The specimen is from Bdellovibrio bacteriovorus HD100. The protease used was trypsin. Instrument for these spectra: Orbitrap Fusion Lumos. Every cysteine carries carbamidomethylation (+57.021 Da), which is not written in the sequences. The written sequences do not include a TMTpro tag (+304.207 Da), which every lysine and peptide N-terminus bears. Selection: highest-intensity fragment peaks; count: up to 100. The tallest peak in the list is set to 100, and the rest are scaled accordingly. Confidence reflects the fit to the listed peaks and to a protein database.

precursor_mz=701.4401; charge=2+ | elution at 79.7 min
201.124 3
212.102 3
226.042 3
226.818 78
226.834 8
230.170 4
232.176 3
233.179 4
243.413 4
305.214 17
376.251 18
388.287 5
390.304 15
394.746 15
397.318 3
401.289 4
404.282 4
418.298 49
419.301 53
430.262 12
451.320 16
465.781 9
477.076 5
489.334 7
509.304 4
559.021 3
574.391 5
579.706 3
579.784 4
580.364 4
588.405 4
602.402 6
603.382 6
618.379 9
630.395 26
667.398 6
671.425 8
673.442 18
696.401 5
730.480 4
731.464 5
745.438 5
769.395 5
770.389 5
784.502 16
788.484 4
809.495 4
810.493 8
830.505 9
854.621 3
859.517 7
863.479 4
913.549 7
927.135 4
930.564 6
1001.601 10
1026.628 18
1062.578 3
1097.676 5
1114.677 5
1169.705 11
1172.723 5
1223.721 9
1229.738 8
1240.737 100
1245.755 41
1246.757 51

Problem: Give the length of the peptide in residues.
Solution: 11 amino acid residues.

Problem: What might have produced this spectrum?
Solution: {"AIEIGAAALIR": "high"}

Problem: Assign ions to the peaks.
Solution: 305.214 is intact tag, 376.251 is b1, 401.289 is y3, 489.334 is b2, 618.379 is b3, 671.425 is y7, 731.464 is b4, 784.502 is y8, 788.484 is b5, 859.517 is b6, 913.549 is y9, 930.564 is b7, 1001.601 is b8, 1026.628 is y10, 1114.677 is b9

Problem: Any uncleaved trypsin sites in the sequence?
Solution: No, none.